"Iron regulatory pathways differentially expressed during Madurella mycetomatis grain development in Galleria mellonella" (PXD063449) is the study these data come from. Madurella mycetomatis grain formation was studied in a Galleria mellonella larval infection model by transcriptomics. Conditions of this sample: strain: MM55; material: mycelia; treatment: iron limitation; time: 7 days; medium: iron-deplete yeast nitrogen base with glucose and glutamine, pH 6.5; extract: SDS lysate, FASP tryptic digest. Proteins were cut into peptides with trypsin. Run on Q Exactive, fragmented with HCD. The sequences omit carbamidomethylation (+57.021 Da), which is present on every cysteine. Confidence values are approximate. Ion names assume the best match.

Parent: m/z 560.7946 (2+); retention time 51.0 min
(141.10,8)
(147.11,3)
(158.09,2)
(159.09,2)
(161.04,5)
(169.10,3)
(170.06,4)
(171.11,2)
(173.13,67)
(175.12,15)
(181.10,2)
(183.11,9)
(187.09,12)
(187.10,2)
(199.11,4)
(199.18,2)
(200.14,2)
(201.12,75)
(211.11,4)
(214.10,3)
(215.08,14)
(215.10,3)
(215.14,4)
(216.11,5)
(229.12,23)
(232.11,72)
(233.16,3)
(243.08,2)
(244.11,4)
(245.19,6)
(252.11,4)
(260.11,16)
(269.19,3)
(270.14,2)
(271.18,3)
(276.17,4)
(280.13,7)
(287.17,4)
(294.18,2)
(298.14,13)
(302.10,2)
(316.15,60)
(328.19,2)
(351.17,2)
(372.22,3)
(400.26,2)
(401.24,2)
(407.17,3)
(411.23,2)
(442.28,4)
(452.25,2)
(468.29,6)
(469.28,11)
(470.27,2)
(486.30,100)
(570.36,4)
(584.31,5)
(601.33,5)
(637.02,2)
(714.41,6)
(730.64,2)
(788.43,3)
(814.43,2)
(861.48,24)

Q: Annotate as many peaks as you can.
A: 175.12 (y1 +R) | 486.30 (y4 +PTL) | 601.33 (y5 +D) | 714.41 (y6 +L) | 861.48 (y7 +F) | 260.11 (b2 +CV) | 407.17 (b3 +F) | 158.09 (y1-NH3) | 271.18 (y2-NH3) | 372.22 (y3-NH3) | 468.29 (y4-H2O) | 469.28 (y4-NH3) | 232.11 (a2)

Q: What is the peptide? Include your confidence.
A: CVFLDPTLR, 99%

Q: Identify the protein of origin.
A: E3 ubiquitin-protein ligase itt1 (MMYC01_200468, A0A175WH98), residues 415 to 423.

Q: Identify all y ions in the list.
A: y1, y4, y5, y6 and y7.

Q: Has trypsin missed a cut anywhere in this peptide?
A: No site was missed.